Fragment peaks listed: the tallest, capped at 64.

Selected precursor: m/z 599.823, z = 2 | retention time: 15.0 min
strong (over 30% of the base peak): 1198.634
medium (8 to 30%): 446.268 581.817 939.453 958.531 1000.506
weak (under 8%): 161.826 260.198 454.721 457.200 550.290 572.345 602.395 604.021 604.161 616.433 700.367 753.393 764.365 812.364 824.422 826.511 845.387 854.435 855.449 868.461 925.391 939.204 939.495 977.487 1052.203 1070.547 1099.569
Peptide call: VVEGRPDADLK
Conf.: secure
Modifications: none; Formula: C51H87N15O18; Monoisotopic mass: 1197.6354 Da; Explained intensity: 65%; Backbone bonds with an ion: 5 of 10; Taxon: Caulobacter vibrioides
What each peak is: 260.198 -> y2; 446.268 -> y4; 550.290 -> y10(2+); 753.393 -> b7; 824.422 -> b8; 854.435 -> y8-NH3; 939.453 -> b9; 1000.506 -> y9; 1099.569 -> y10; 1198.634 -> precursor

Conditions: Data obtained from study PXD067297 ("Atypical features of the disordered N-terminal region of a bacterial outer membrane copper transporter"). Organism of origin: Caulobacter vibrioides NA1000. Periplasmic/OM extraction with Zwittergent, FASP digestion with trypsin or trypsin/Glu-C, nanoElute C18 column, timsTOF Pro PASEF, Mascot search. Conditions of this sample: strain: NA1000; medium: PYE. Digestion was done with trypsin. Instrument used: timsTOF Pro.